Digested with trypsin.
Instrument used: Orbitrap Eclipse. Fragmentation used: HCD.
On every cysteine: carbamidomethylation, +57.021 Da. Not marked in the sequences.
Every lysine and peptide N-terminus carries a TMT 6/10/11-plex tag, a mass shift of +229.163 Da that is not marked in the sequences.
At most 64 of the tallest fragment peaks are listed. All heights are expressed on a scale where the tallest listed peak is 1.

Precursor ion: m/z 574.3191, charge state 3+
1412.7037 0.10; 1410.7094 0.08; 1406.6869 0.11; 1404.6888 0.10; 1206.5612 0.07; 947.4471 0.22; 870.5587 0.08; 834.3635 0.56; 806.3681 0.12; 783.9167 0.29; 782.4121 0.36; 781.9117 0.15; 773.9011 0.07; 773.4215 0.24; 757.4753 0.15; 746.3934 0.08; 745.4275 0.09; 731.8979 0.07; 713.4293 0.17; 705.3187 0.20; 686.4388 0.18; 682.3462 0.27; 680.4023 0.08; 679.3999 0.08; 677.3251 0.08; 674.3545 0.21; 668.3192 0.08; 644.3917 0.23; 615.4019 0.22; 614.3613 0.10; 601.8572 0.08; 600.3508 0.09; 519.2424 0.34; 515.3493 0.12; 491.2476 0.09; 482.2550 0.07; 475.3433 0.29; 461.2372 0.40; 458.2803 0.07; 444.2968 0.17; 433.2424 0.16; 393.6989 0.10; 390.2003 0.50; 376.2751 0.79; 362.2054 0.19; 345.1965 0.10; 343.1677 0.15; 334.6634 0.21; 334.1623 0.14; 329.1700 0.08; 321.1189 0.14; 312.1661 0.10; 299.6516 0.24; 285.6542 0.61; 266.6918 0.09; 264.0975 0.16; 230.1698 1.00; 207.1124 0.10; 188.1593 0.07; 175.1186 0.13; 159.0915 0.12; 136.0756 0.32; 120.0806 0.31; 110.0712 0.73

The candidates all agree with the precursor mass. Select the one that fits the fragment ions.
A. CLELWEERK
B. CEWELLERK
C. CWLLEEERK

Result: B, CEWELLERK. b and y ions matched to peaks: 3 for A, 9 for B and 3 for C.

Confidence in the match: almost certain
Interpreted peaks: Imm-W (159.0915); whole tag (230.1698); y2^2 (266.6918); a1 (362.2054); y1 (376.2751); b1 (390.2003); y5^2 (444.2968); a2 (491.2476); y2-17 (515.3493); b2 (519.2424); y7^2 (601.8572); y3-17 (644.3917); a3 (677.3251); b3 (705.3187); y4-17 (757.4753); a4 (806.3681); b4 (834.3635); y5-17 (870.5587); b5 (947.4471)
Probable second peptide in the scan: LDDTVHVVIATPGR (3+), giving y1 (175.1186); b2 (458.2803); y6 (614.3613); b4 (674.3545); y7 (713.4293); b5 (773.4215)